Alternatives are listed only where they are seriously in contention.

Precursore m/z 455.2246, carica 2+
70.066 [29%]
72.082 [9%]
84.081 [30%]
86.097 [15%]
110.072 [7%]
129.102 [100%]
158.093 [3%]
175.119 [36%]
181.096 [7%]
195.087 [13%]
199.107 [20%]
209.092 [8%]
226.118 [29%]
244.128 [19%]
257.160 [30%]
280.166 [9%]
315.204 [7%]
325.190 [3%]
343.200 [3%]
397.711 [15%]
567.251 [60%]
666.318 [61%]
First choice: DKVNYDR
How sure: 0.98
Mass error: -0.6 ppm; Bond coverage: 4 of 6; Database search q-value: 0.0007; Measured neutral mass: 908.435 Da; Residues the ladder does not order: N4-D6
Peak identities: 666.318 y5+, 567.251 y4+, 175.119 y1+, 84.081 imm(K-NH3), 226.118 b2-H2O+, 244.128 b2+, 397.711 y6++, 72.082 imm(V), 315.204 a3+, 343.200 b3+, 158.093 y1-NH3+, 325.190 b3-H2O+

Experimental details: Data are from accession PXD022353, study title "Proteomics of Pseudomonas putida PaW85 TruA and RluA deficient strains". The sample was sourced from Pseudomonas putida KT2440. Cleavage enzyme: trypsin. Instrument of acquisition: LTQ Orbitrap XL.